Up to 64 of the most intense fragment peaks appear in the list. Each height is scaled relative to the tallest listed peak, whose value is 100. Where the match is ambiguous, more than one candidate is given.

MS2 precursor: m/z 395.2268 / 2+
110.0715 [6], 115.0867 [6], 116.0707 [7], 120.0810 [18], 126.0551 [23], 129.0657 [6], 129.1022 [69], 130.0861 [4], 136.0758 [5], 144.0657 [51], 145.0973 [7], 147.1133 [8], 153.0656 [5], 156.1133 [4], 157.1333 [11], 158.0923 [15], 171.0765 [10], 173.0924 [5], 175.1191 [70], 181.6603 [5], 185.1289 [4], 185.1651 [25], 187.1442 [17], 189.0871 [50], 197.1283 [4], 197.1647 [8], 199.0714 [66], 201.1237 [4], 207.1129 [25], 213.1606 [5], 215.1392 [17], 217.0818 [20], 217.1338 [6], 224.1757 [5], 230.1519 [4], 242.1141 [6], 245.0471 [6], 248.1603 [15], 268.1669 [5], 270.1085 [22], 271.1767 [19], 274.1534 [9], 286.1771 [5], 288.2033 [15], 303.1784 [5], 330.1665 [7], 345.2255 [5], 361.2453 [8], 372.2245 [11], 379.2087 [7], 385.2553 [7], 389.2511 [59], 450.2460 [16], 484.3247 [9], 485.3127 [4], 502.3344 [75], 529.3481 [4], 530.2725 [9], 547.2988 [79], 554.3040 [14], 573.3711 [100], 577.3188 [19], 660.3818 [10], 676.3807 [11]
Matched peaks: 145.0973: int TA-CO | 157.1333: int AL-CO | 158.0923: y1-NH3 | 173.0924: int TA | 175.1191: y1 | 185.1289: int AL | 187.1442: int LT-CO | 189.0871: a2 | 197.1283: int LT-H2O | 199.0714: b2-H2O | 215.1392: int LT | 217.0818: b2 | 268.1669: int TAL-H2O | 270.1085: b3-H2O | 271.1767: y2-NH3 | 286.1771: int TAL | 288.2033: y2 | 372.2245: y3-NH3 | 389.2511: y3 | 484.3247: y4-H2O | 485.3127: y4-NH3 | 502.3344: y4 | 573.3711: y5
Call: DTALTLR [firm]
Formula: C33H60N10O12 | Calculated monoisotopic mass: 788.4392 Da | Precursor mass error: -0.2 ppm | Matched intensity: 53% | Cleavages seen: 5 of 6 | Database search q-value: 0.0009 | From protein: Aspartate carbamoyltransferase catalytic subunit (pyrB, P9WIT7) | Measured neutral mass: 788.439 Da

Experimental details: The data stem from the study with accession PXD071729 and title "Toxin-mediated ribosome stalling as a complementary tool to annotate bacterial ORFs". This sample is of Mycobacterium tuberculosis H37Rv origin. The peptides result from digestion with trypsin. For these measurements the instrument was Orbitrap Eclipse.